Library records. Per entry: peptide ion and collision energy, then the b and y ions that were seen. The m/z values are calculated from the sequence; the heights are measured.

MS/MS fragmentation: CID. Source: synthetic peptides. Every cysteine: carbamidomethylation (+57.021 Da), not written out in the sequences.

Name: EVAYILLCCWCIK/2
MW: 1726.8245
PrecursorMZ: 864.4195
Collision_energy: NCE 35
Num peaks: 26
260.197 2 y2
300.155 4 b3
420.228 25 y3
463.219 9 b4
520.230 4 y7++
576.303 20 b5
576.772 7 y8++
606.307 25 y4
633.314 2 y9++
689.387 32 b6
714.845 9 y10++
750.364 12 y11++
766.337 34 y5
799.898 5 y12++
802.471 41 b7
926.368 100 y6
962.502 14 b8
1039.452 62 y7
1122.532 12 b9
1152.536 64 y8
1265.620 21 y9
1308.612 18 b10
1428.684 4 y10
1468.642 11 b11
1499.721 4 y11
1581.726 23 b12

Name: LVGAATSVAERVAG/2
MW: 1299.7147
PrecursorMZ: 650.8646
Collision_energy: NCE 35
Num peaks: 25
213.160 2 b2
246.145 1 y3
270.181 2 b3
341.218 2 b4
402.246 7 y4
412.255 4 b5
513.303 5 b6
528.296 65 b11++
531.289 9 y5
544.788 2 y12++
577.830 100 b12++
600.335 3 b7
602.326 20 y6
613.349 82 b13++
699.404 7 b8
701.394 8 y7
770.441 3 b9
788.426 11 y8
889.474 13 y9
899.483 3 b10
960.511 9 y10
1031.548 1 y11
1055.584 10 b11
1088.569 12 y12
1154.653 3 b12

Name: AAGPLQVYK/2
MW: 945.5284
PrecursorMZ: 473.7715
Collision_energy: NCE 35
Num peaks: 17
143.081 5 b2
147.113 2 y1
200.103 4 b3
310.176 9 y2
374.224 15 y6++
402.734 100 y7++
409.245 5 y3
410.240 3 b5
438.253 15 y8++
537.303 4 y4
538.298 3 b6
637.367 6 b7
650.387 3 y5
747.440 13 y6
800.430 8 b8
804.461 48 y7
875.499 1 y8

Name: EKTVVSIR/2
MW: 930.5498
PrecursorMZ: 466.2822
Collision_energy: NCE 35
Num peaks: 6
258.145 8 b2
375.235 46 y3
401.761 23 y7++
474.303 46 y4
573.372 31 y5
674.420 100 y6

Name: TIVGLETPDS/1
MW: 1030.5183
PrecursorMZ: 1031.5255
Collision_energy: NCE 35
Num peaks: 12
318.130 7 y3
371.229 2 b4
419.177 13 y4
484.313 8 b5
548.220 6 y5
613.356 20 b6
661.304 3 y6
714.403 100 b7
718.325 18 y7
811.456 5 b8
817.394 30 y8
926.483 28 b9

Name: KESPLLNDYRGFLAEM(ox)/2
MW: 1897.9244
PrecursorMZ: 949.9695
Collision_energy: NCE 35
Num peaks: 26
345.177 7 b3
366.133 7 y3
479.217 4 y4
555.314 4 b5
668.398 11 b6
710.865 4 b12++
767.407 29 b13++
777.885 14 y13++
782.441 4 b7
802.925 36 b14++
821.401 11 y14++
839.408 11 y7
867.446 100 b15++
885.922 11 y15++
897.468 93 b8
1002.471 89 y8
1060.531 4 b9
1117.498 14 y9
1216.632 11 b10
1231.541 32 y10
1344.625 14 y11
1420.722 7 b12
1533.806 7 b13
1554.762 21 y13
1604.843 4 b14
1641.794 11 y14

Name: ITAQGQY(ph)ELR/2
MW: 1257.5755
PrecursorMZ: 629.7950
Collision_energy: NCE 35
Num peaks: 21
215.139 9 b2
286.176 2 b3
288.203 6 y2
394.671 1 y5++
414.235 17 b4
417.246 6 y3
423.181 2 y6++
471.256 4 b5
487.211 26 y7++
522.729 100 y8++
573.253 29 y9++
599.315 10 b6
660.275 21 y4
788.334 5 y5
842.344 3 b7
845.355 98 y6
971.387 2 b8
973.414 3 y7
1044.451 20 y8
1084.471 5 b9
1145.499 2 y9

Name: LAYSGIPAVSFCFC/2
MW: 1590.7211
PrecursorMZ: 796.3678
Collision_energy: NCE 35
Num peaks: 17
326.117 2 y2
486.148 3 y3
492.245 3 b5
605.329 55 b6
633.216 5 y4
702.382 2 b7
720.248 55 y5
773.419 6 b8
819.316 5 y6
872.488 60 b9
959.520 6 b10
987.406 100 y8
1106.588 2 b11
1157.512 1 y10
1244.544 3 y11
1266.619 2 b12
1413.687 3 b13

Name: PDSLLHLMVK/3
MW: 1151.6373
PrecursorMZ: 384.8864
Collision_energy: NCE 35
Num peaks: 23
147.113 11 y1
213.087 13 b2
245.657 4 y4++
246.181 5 y2
300.119 9 b3
314.186 31 y5++
332.177 52 b6++
370.728 12 y6++
377.222 15 y3
388.719 9 b7++
413.203 8 b4
427.270 6 y7++
454.239 27 b8++
470.786 61 y8++
490.306 43 y4
503.773 16 b9++
526.287 13 b5
528.299 100 y9++
627.365 12 y5
663.346 7 b6
740.449 7 y6
776.430 4 b7
907.471 4 b8

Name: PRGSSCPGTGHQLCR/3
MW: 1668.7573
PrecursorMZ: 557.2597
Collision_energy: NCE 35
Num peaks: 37
175.119 8 y1
243.127 3 b5++
254.161 8 b2
323.142 5 b6++
335.150 16 y2
357.179 35 y5++
371.669 8 b7++
385.690 22 y6++
398.215 5 b4
400.179 5 b8++
436.214 22 y7++
448.234 38 y3
450.703 14 b9++
464.725 8 y8++
479.214 14 b10++
485.247 14 b5
513.251 92 y9++
547.743 100 b11++
576.292 59 y4
593.266 11 y10++
611.773 46 b12++
645.277 27 b6
668.315 24 b13++
680.298 8 y12++
708.809 27 y13++
713.351 32 y5
742.330 3 b7
748.330 24 b14++
770.373 57 y6
786.860 3 y14++
799.352 14 b8
871.420 14 y7
900.399 5 b9
928.442 11 y8
957.421 19 b10
1025.495 11 y9
1094.480 3 b11